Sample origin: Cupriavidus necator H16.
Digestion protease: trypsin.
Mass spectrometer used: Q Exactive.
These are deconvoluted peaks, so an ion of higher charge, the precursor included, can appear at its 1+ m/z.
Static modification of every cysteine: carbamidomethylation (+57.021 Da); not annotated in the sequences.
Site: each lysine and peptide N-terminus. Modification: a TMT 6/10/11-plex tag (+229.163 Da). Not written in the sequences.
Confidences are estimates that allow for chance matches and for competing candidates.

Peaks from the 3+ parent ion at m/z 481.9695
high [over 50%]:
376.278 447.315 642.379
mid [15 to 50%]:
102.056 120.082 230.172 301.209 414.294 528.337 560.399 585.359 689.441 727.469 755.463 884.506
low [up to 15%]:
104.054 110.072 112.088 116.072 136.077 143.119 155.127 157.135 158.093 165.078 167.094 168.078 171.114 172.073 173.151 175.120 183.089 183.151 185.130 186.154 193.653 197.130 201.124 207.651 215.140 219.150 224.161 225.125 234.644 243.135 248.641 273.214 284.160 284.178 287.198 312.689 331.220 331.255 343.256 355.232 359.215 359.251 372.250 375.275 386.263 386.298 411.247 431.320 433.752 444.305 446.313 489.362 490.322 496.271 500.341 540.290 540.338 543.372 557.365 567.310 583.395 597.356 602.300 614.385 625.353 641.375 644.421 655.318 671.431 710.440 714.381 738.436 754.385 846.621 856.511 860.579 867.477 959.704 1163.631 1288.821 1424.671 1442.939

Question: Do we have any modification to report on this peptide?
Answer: None.

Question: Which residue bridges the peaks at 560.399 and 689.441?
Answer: Difference 129.042, in line with glutamate (E) (residue mass 129.043).

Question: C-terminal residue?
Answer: That is lysine (K).

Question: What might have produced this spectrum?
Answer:
  AINGGLELAK - 99%

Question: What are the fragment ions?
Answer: y1 376.278 | y2 447.315 | y2++ 224.161 | y3 560.399 | y4 689.441 | b1 301.209 | b2 414.294 | b3 528.337 | b4 585.359 | b5 642.379 | b6 755.463 | b7 884.506 | y1-NH3 359.251 | y3-NH3 543.372 | y4-H2O 671.431 | b5-NH3 625.353 | b6-NH3 738.436 | b7-NH3 867.477 | a1 273.214 | a2 386.298 | a3 500.341 | a4 557.365 | a5 614.385 | a6 727.469 | a7 856.511 | int GL-CO 143.119 | int LA-CO 157.135 | int GL 171.114 | int NG 172.073 | int LA 185.130 | int LE-CO 215.140 | int LE-H2O 225.125 | int LE 243.135 | imm(E) 102.056 | whole tag 230.172

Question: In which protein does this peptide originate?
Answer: Universal stress protein (H16_A2220, Q0K9K4), residues 18 to 27.

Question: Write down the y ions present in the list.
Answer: y1, y2, y3 and y4.

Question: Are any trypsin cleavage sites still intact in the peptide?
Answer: No, none.